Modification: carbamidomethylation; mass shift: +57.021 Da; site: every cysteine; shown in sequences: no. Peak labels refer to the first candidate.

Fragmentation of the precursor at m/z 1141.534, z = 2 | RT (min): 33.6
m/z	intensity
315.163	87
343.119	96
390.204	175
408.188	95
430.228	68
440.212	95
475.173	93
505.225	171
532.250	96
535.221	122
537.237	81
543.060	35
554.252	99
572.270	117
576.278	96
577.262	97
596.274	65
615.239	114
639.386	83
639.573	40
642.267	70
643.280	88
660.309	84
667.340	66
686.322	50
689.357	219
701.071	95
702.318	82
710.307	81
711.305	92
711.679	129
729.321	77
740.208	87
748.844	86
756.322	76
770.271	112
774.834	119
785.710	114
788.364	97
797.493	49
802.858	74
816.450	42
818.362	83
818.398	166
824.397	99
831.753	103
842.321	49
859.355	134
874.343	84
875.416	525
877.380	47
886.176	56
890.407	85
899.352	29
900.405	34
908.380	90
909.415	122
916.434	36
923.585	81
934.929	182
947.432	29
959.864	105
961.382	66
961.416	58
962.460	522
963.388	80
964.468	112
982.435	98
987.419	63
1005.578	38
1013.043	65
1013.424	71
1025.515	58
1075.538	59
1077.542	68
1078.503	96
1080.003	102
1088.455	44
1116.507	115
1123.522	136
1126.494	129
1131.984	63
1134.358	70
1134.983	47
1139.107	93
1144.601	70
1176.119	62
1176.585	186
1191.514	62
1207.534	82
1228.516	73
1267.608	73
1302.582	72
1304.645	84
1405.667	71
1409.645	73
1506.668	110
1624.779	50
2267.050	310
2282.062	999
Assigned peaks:
390.204	y3+
576.278	y5+
689.357	y6+
818.398	y7+
875.416	y8+
962.460	y9+
1075.538	y10+
1176.585	y11+
1304.645	y12+
1405.667	y13+
934.929	y18++
572.270	b6+
877.380	b9+
1207.534	b12+
554.252	b6-H2O+
642.267	b7-NH3+
859.355	b9-H2O+
961.382	b10-NH3+
1088.455	b11-H2O+
1302.582	b13-H2O+
2282.062	p+
430.228	int(QTLS)
Candidate: DAINSASSMTQTLSGELADSQR
P(correct): 99%
Mods: none
Monoisotopic mass: 2281.0492 Da
Explained intensity: 38%
Bond coverage: 12 of 21
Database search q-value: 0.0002
Order not shown by the fragments: D1-N4, S5-A6, S7-M9, A18-D19, S20-R22

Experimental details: Species of origin: Nicotiana benthamiana. Digestion was done with trypsin.